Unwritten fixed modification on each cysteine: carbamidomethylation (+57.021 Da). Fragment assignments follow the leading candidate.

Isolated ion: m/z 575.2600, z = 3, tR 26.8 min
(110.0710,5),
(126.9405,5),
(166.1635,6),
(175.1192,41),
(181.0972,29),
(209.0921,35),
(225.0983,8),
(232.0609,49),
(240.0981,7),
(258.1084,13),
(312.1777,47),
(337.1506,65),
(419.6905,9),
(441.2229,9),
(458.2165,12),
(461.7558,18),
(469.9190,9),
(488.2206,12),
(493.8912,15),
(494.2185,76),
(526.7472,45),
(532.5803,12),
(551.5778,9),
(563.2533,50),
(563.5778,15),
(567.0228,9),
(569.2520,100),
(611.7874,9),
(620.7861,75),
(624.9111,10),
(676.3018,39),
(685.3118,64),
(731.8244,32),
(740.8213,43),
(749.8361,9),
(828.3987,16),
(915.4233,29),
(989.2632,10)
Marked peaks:
175.1192: y1
312.1777: y2
441.2229: y3
828.3987: y7
915.4233: y8
458.2165: y8 2+
526.7472: y9 2+
620.7861: y11 2+
685.3118: y12 2+
611.7874: y11-H2O 2+
676.3018: y12-H2O 2+
740.8213: y13-NH3 2+
209.0921: b2-H2O
337.1506: b3-H2O
569.2520: prec-H2O 3+
225.0983: int SH
240.0981: int QE-H2O
258.1084: int QE
110.0710: Imm-H
Sequence: EPQETSHSGSDKEHR - 99%
Mods: none
Monoisotopic mass: 1722.7558 Da
Explained intensity: 63%
Bonds covered: 8 of 14
Observed mass: 1722.758 Da
Order not fixed by the main ion series: E1-Q3, T5-S6, G9-K12

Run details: The sample under study is from Homo sapiens. Fragmentation was carried out by HCD.